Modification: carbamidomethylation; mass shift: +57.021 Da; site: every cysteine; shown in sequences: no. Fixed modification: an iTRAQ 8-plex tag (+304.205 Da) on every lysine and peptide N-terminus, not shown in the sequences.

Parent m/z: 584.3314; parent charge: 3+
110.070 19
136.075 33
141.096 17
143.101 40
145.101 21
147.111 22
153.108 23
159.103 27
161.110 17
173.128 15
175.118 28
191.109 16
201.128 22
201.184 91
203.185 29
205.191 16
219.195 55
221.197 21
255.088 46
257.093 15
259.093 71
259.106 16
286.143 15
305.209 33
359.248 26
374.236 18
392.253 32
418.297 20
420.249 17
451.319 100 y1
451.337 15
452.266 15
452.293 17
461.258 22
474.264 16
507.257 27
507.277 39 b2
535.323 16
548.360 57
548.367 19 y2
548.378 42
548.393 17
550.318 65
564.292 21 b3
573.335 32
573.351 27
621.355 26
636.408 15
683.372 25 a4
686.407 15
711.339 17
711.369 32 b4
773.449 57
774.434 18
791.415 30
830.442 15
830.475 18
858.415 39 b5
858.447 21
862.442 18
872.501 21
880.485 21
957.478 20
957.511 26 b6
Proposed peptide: SN[+0.9840]GFFVFVPK
How sure: high, 90%
Modified residues: deamidation on N2; Elemental formula: C71[13C]14H127N17[15N]2O20; Mass error: -10.9 ppm; Cleavages seen: 7 of 9; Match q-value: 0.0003

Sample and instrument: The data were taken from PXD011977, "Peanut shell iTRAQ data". The sample derives from Arachis hypogaea. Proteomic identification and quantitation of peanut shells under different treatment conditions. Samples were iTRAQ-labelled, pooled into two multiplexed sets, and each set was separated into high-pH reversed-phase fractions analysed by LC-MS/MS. Conditions of this sample: run type: fraction series; material: shell; extract: high-pH reversed-phase peptide fraction; itraq channels: mixed treatment conditions. Proteins were digested with trypsin. Run on TripleTOF 5600.